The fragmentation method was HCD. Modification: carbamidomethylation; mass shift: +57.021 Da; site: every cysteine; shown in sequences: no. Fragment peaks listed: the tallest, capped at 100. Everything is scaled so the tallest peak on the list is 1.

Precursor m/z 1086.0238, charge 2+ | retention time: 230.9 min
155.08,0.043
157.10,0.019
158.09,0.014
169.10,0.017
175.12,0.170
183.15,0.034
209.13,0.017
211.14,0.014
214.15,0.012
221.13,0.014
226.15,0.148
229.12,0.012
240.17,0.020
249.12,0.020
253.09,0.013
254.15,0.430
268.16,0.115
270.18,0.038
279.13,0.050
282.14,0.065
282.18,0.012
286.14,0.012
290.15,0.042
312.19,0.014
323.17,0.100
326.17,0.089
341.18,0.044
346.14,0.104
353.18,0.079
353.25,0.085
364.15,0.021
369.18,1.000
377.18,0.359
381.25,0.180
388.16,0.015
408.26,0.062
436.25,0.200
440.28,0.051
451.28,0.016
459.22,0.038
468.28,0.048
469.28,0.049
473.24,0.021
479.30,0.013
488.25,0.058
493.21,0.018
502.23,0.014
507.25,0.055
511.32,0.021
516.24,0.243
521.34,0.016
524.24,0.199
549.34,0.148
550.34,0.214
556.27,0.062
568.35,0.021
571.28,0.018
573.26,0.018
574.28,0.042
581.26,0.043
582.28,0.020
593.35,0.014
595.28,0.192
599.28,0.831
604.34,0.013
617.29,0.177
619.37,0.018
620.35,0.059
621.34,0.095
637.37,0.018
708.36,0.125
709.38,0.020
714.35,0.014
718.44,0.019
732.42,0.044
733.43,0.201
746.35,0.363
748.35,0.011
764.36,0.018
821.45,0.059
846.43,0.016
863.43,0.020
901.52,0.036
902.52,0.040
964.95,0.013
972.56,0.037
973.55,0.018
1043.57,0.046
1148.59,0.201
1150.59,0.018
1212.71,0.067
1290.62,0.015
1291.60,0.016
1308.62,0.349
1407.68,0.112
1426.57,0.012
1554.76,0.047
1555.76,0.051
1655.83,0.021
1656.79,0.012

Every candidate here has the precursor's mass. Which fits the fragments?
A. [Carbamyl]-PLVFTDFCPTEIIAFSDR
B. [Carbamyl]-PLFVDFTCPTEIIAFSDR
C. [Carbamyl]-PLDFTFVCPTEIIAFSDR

Answer: C
A count of matched b and y ions gives 11 for A, 11 for B and 17 for C.

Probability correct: 99%
Peaks accounted for: y1 at 175.12, y2 at 290.15, y3 at 377.18, y4 at 524.24, y5 at 595.28, y6 at 708.36, y7 at 821.45, y10 at 1148.59, y11 at 1308.62, y12 at 1407.68, y13 at 1554.76, b2 at 254.15, b3 at 369.18, b4 at 516.24, b5 at 617.29, b6 at 764.36, b7 at 863.43, y1-NH3 at 158.09, y11-NH3 at 1291.60, b5-H2O at 599.28, b6-H2O at 746.35, a2 at 226.15, a3 at 341.18, a4 at 488.25, internal-FT-CO at 221.13, internal-LD at 229.12, internal-FT at 249.12, internal-DFT-H2O at 346.14, internal-DFT at 364.15, y13 isotope at 1555.76